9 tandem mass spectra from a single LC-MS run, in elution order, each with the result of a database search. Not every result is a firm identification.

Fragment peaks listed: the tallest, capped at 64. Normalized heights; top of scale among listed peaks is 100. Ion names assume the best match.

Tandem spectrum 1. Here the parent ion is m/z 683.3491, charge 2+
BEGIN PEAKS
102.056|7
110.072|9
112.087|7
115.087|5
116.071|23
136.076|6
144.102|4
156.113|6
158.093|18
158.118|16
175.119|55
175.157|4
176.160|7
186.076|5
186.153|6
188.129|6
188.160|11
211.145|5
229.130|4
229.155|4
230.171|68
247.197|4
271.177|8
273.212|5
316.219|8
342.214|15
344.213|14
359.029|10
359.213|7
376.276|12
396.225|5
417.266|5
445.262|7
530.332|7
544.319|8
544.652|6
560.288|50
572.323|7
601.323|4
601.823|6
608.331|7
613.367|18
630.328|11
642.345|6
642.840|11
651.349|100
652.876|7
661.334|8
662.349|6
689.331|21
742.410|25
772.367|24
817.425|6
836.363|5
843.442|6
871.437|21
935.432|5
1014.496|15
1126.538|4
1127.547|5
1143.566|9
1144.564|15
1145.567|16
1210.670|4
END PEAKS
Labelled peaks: imm. E (102.056); imm. R-NH3 (112.087); y1-NH3 (158.093); y1 (175.119); intact tag (230.171); y2-NH3 (271.177); a1 (316.219); b1 (344.213); a2 (417.266); b2 (445.262); y4 (530.332); b3 (560.288); y5-CH4SO (613.367); prec-CH4SO++ (651.349); a4 (661.334); b4 (689.331); y6-CH4SO (742.410); b5-CH4SO (772.367); b5 (836.363); b6-CH4SO (871.437); b6 (935.432); b7-CH4SO (1014.496)
Best match: (+229.16)-NTDEM(+15.99)VE(+14.02)LR [strong]

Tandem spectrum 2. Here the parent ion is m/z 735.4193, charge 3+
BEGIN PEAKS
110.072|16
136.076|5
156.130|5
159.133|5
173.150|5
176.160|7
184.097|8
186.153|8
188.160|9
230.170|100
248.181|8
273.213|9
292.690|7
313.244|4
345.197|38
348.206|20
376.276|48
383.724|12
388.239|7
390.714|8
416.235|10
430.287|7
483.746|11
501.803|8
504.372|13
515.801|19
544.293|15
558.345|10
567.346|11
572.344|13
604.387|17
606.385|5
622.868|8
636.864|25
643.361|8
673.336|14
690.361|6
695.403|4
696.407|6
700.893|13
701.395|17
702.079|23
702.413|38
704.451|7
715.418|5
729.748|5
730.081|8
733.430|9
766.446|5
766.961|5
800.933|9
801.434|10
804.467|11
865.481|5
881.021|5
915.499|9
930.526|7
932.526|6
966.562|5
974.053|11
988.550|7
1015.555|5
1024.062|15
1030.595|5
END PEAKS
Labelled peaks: intact tag (230.170); b1 (345.197); y1 (376.276); a2 (388.239); b2 (416.235); b5++ (515.801); b3 (544.293); b6++ (572.344); y2 (604.387); b7++ (636.864); b4 (673.336); b8++ (700.893); b8++ iso1 (701.395); y3-H2O (715.418); prec-NH3+++ (729.748); prec-NH3+++ iso1 (730.081); y3 (733.430); b10++ (800.933); b10++ iso1 (801.434); y4 (804.467); y5-NH3 (915.499); y11++ (930.526); y5 (932.526); b5 (1030.595)
Best match: (+229.16)-DAQEK(+229.16)LEQAEK(+100.02)K(+229.16) [strong]

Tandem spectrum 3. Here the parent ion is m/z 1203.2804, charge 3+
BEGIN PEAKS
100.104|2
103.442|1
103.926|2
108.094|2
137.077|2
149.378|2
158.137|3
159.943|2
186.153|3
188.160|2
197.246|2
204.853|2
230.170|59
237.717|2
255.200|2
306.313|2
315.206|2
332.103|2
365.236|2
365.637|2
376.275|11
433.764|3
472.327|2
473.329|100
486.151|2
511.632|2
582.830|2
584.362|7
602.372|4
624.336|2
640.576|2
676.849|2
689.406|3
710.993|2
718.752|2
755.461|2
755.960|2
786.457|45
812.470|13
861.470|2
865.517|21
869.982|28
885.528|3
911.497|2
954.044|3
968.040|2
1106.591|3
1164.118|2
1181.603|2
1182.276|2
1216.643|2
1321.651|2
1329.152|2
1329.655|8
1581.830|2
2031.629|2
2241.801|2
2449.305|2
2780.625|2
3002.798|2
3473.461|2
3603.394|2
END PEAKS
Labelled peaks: intact tag (230.170); a1 (365.236); y1 (376.275); y2 (473.329); y3-H2O (584.362); y3 (602.372); y4 (689.406); y5 (786.457); b8++ (812.470); b9-NH3++ (861.470); b3 (865.517); b9++ (869.982); y6 (885.528); prec-CH4SO+++ (1181.603)
Best match: (+229.16)-YK(+229.16)DSAQK(+229.16)DDM(+15.99)IFEDC(+57.02)GN(+0.98)VPSEPK(+229.16) via the M+1 peak [weak]; or (+229.16)-YK(+229.16)DSAQK(+229.16)DDM(+15.99)IFEDC(+57.02)GNVPSEPK(+229.16) via the M+2 peak [very weak]
The extra dalton could be deamidation or an isotope peak.

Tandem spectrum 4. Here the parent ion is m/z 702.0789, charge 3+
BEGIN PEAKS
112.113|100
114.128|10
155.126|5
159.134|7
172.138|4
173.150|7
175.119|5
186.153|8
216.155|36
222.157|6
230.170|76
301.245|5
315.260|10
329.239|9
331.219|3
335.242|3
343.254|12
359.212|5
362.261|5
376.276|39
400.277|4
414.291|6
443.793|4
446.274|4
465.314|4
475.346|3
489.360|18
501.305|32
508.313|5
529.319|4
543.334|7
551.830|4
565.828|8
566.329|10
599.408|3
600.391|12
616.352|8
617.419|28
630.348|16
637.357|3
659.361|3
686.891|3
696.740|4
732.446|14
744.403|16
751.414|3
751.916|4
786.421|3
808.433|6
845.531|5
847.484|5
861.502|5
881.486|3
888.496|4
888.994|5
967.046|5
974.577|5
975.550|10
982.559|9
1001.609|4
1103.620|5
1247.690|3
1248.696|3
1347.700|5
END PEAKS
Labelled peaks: intact tag (230.170); a1 (315.260); b1 (343.254); y1 (376.276); b2 (414.291); b4++ (443.793); y2 (489.360); b5++ (501.305); b3 (529.319); b6++ (565.828); b6++ iso1 (566.329); y3-H2O (599.408); y3-NH3 (600.391); y3 (617.419); b7++ (630.348); internal ADK(+229.16)D (659.361); b8++ (686.891); y4 (732.446); b9++ (744.403); b10++ (808.433); y5 (845.531); y11++ (881.486); y6 (974.577); b5 (1001.609); y7 (1103.620)
Best match: (+229.16)-IADK(+229.16)DEEIDQLK(+229.16) [moderate]

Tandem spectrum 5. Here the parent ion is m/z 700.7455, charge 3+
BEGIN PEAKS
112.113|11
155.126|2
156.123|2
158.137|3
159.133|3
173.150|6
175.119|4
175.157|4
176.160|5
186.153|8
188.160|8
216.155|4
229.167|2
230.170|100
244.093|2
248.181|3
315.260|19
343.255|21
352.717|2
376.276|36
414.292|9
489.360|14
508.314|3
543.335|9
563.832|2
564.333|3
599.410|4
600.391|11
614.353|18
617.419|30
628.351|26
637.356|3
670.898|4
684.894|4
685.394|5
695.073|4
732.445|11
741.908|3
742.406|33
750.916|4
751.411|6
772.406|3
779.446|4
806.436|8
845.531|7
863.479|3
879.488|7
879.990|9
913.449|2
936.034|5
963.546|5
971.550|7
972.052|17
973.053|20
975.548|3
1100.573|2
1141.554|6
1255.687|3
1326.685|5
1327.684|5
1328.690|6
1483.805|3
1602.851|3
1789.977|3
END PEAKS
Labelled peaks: intact tag (230.170); internal DQ (244.093); a1 (315.260); b1 (343.255); y1 (376.276); b2 (414.292); y2 (489.360); b5++ (508.314); b3 (543.335); b6++ (563.832); b6++ iso1 (564.333); y3-H2O (599.410); y3-NH3 (600.391); y3 (617.419); b7++ (628.351); b8++ (684.894); b8++ iso1 (685.394); prec-NH3+++ (695.073); y4 (732.445); b9++ (742.406); y9++ (779.446); b10++ (806.436); y5 (845.531); y11++ (879.488); y11++ iso1 (879.990); b7 (1255.687); b9 (1483.805)
Best match: (+229.16)-IAEK(+229.16)DE(-18.01)EIDQLK(+229.16) [weak]; or (+229.16)-IAEK(+229.16)D(-18.01)EEIDQLK(+229.16) [very weak]; or (+229.16)-IAEK(+229.16)DEE(-18.01)IDQLK(+229.16) [very weak]
The doubt is over which residue is modified.

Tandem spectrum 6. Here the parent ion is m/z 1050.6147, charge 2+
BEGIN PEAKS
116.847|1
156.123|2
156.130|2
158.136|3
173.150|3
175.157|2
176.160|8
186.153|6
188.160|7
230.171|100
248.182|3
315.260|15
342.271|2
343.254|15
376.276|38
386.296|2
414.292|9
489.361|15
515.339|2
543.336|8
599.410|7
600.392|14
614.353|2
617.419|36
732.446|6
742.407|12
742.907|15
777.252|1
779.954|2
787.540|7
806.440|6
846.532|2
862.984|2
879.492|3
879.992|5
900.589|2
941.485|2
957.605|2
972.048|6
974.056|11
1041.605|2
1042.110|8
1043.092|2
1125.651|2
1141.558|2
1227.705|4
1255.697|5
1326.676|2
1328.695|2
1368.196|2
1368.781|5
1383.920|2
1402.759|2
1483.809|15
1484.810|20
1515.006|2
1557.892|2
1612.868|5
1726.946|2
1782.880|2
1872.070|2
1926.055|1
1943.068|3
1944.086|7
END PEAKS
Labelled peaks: intact tag (230.171); a1 (315.260); b1 (343.254); y1 (376.276); a2 (386.296); b2 (414.292); y2 (489.361); a3 (515.339); b3 (543.336); y3-H2O (599.410); y3-NH3 (600.392); y3 (617.419); y4 (732.446); b9++ (742.407); b9++ iso1 (742.907); b10++ (806.440); b11++ (862.984); y11++ (879.492); y11++ iso1 (879.992); b4 (900.589); prec-H2O++ (1041.605); prec-NH3++ (1042.110); a7 (1227.705); b7 (1255.697); b8 (1368.781); b9 (1483.809); b9 iso1 (1484.810); y9 (1557.892)
Best match: (+229.16)-IAEK(+229.16)D(-18.01)EEIDQLK(+229.16) [moderate]; or (+229.16)-IAEK(+229.16)DE(-18.01)EIDQLK(+229.16) [very weak]; or (+229.16)-IAEK(+229.16)DEE(-18.01)IDQLK(+229.16) [very weak]
The doubt is over which residue is modified.

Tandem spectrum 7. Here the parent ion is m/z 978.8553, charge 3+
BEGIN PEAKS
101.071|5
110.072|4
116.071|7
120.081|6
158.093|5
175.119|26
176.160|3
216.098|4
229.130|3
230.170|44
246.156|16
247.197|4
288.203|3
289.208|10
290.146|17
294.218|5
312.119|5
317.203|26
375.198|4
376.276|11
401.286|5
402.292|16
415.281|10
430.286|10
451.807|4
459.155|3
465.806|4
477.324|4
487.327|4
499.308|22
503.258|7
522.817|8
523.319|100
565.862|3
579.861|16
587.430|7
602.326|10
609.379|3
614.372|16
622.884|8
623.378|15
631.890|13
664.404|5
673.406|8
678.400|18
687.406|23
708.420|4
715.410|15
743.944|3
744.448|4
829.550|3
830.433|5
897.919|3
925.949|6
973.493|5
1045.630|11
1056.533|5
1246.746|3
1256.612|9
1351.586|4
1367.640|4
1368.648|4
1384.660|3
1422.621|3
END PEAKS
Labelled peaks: imm. Q (101.071); y1-NH3 (158.093); y1 (175.119); internal SQ (216.098); y2-NH3 (229.130); intact tag (230.170); y2 (246.156); b1++ (294.218); y3 (375.198); b3++ (415.281); b4++ (465.806); y4 (503.258); b5++ (523.319); b6++ (579.861); b1 (587.430); y5 (602.326); b7-H2O++ (614.372); b7++ (623.378); b8-H2O++ (678.400); b8++ (687.406); y6 (715.410); b9++ (743.944); b9++ iso1 (744.448); b3 (829.550); y7 (830.433); y8 (973.493); b5 (1045.630); y9-CH4SO (1056.533); y11-CH4SO (1256.612)
Best match: (+229.16)-K(+229.16)LETDISQIQGE(+14.02)M(+15.99)E(+14.02)DIVQEAR [strong]

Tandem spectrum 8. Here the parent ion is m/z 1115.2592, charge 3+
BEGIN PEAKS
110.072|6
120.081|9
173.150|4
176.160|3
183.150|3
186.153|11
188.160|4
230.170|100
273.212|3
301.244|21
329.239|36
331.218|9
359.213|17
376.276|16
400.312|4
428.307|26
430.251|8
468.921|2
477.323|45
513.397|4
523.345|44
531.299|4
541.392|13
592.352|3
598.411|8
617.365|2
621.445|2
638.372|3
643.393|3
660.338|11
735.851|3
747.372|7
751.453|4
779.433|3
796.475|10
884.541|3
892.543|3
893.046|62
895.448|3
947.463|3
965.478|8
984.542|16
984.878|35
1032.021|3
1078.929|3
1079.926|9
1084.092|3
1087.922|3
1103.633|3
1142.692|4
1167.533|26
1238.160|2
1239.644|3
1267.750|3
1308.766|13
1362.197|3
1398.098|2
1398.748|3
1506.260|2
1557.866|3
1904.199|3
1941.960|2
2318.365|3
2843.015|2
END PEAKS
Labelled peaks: imm. F (120.081); intact tag (230.170); a1 (301.244); b1 (329.239); y1 (376.276); a2 (400.312); b2 (428.307); a3 (513.397); y2 (523.345); b3 (541.392); b4 (598.411); y3 (638.372); y4 (751.453); y9++ (779.433); b6-CH4SO (796.475); b18++ (1238.160); y9 (1557.866)
Best match: (+229.16)-VVIGM(+15.99)DVAASEFYRNGK(+229.16)YDLDFK(+229.16) via the M+3 peak [strong]

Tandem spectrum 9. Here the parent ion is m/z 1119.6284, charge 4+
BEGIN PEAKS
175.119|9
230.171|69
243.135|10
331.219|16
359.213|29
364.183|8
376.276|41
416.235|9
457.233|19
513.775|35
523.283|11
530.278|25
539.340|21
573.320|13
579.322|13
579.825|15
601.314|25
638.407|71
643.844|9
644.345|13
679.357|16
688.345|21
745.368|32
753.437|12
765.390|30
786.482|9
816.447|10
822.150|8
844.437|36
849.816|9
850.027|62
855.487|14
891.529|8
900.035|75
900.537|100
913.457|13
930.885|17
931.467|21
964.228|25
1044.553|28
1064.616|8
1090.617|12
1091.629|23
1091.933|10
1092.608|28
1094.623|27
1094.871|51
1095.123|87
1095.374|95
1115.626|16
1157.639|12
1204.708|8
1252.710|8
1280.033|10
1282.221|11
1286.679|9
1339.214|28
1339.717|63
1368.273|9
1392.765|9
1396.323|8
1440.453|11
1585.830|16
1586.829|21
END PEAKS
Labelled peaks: intact tag (230.171); internal LE (243.135); a1 (331.219); b1 (359.213); y1 (376.276); b2 (416.235); b3 (530.278); y2 (539.340); a4 (573.320); b4 (601.314); y3 (638.407); b5 (688.345); b6 (745.368); y4 (753.437); a7 (816.447); b7 (844.437); y12-NH3++ (891.529); y12++ (900.035); y12++ iso1 (900.537); b8-H2O (913.457); b8 (931.467); y22+++ (964.228); b9 (1044.553); y7 (1091.629); b10 (1157.639); y8 (1204.708); b33+++ (1280.033); y19++ (1282.221); b11 (1286.679); b24++ (1339.214); b12-H2O (1339.717); b14 (1585.830); b14 iso1 (1586.829)
Best match: (+229.16)-EGNASGVSLLEALDTILPPTRPTDK(+100.02)PLRLPLQDVYK(+229.16) [strong]

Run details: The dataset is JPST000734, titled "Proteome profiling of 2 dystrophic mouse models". Source species: Mus musculus. The sample: strain: C57BL/6 background; material: tibialis anterior muscle; health: mixed: healthy and Duchenne muscular dystrophy models; time: 80 weeks of age; multiplexed genotypes: wild type, mdx, mdx52 (3 mice each); fraction: IEF fraction 34. The digest was prepared with trypsin. The measurements used Q Exactive as the mass spectrometer and HCD for fragmentation.